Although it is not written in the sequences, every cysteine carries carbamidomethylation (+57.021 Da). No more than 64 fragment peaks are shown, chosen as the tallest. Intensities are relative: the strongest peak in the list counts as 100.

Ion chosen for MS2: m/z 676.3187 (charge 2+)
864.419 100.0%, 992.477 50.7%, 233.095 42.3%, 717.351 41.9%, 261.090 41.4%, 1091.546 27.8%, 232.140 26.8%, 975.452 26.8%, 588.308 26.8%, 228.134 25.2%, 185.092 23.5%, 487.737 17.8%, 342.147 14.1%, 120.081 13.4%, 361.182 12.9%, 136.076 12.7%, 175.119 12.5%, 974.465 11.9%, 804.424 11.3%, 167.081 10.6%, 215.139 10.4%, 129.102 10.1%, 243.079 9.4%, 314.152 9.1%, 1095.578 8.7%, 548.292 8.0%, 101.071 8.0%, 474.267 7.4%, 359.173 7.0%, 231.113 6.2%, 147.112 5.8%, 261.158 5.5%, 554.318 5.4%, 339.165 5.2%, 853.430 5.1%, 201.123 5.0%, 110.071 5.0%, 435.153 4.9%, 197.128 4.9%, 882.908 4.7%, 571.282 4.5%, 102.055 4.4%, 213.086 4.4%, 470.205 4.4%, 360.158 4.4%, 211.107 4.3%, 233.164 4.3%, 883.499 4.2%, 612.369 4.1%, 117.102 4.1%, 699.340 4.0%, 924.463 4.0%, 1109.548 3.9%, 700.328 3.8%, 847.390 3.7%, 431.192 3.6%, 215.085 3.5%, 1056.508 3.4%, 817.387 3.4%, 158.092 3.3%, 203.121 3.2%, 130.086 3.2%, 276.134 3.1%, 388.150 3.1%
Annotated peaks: -
Assignment: unidentified

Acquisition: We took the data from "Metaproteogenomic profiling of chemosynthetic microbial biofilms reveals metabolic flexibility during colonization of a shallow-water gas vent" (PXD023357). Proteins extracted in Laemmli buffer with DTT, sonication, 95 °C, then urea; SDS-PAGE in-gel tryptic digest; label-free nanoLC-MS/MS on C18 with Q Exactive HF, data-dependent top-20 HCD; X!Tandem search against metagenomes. Recorded for this sample: organism: microbial mat metagenome (Epsilon- and Gammaproteobacteria); material: filamentous microbial biofilm; setting: shallow-water marine gas vent, about 3 m depth; extract: total protein, Laemmli buffer and urea, in-gel trypsin digest; method: label-free nanoLC-MS/MS, C18, Q Exactive HF, data-dependent acquisition. Peptides were generated by digestion with trypsin.